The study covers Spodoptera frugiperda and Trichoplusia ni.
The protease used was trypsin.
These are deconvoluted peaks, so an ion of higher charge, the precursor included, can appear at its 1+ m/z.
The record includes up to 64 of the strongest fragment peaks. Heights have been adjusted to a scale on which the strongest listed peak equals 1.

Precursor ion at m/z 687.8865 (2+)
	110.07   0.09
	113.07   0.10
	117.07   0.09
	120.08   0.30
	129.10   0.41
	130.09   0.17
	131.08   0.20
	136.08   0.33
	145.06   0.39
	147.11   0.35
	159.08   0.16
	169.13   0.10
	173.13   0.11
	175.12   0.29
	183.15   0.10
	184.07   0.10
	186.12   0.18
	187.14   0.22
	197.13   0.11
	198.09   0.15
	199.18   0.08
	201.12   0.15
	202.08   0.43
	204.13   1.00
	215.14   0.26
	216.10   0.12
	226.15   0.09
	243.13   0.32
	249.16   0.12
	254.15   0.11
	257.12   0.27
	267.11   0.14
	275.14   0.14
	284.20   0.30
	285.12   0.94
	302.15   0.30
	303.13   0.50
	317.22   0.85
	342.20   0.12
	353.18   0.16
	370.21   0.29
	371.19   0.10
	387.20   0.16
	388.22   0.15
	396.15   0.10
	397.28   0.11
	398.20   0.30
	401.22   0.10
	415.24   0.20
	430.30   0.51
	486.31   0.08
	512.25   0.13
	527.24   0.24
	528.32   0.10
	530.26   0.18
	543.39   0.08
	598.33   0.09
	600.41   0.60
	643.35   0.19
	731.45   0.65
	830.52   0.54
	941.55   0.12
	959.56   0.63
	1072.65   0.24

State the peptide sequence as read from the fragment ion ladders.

Taking the precursor at m/z 687.8865 with its charge of 2+, we get a neutral mass of 1373.758 Da.

y series | from C-terminus | start H2O + H+ (19.018):
y1 147.11: +128.09 = K
y2 204.13: +57.02 = G
y3 317.22: +113.09 = L/I
y4 430.30: +113.08 = L/I
y5 543.39: +113.09 = L/I
y6 600.41: +57.02 = G
y7 731.45: +131.04 = M
y8 830.52: +99.07 = V
y9 959.56: +129.04 = E
y10 1072.65: +113.09 = L/I
What is left from the last y ion to MH+: 302.12 = residues not identified by this step

For the b series, read from the N-terminus and start from a proton (1.007):
b2 145.06: +144.05 = a gap that may be G + S (this step gives no order)
b3 202.08: +57.02 = G
b4 303.13: +101.05 = T

Result: [144.05]GTLEVMGLLLGK, incomplete where a mass is shown. L = Leu or Ile.

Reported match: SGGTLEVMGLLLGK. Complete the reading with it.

144.05 = SG (calculated 144.053)
Total: 1373.759 Da calculated, 1373.758 Da from the precursor.

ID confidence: 99%
Ions assigned: 147.11 -> y1 | 204.13 -> y2 | 317.22 -> y3 | 430.30 -> y4 | 543.39 -> y5 | 600.41 -> y6 | 731.45 -> y7 | 830.52 -> y8 | 959.56 -> y9 | 1072.65 -> y10 | 145.06 -> b2 | 202.08 -> b3 | 303.13 -> b4 | 129.10 -> y1-18 | 130.09 -> y1-17 | 186.12 -> y2-18 | 941.55 -> y9-18 | 184.07 -> b3-18 | 285.12 -> b4-18 | 398.20 -> b5-18 | 527.24 -> b6-18 | 117.07 -> a2 | 275.14 -> a4 | 131.08 -> int. GT-28 | 159.08 -> int. GT | 187.14 -> int. TL-28 | 197.13 -> int. TL-18 | 198.09 -> int. GGT-18 | 215.14 -> int. TL | 216.10 -> int. GGT | 243.13 -> int. LE | 284.20 -> int. GLL | 302.15 -> int. MGL | 342.20 -> int. LEV | 397.28 -> int. GLLL | 401.22 -> int. VMGL | 415.24 -> int. MGLL